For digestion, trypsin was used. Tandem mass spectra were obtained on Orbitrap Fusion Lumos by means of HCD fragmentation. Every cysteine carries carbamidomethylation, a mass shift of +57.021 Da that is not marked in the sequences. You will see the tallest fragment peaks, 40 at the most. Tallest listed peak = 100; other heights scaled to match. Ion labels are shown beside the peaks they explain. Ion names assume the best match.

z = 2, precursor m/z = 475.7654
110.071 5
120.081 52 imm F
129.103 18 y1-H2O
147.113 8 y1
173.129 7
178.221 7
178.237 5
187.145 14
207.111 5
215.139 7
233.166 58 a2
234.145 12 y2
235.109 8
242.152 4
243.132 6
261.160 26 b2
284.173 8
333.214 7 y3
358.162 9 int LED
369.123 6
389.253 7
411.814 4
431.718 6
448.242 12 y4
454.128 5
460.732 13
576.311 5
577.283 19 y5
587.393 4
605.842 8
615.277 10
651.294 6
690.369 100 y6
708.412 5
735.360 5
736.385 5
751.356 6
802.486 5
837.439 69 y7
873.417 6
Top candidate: IFLEDVSK
How sure: 99%
PTMs: none | Molecular formula: C44H71N9O14 | Matched intensity: 68% | Bond coverage: 7 of 7 | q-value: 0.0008 | Order taken from the database: none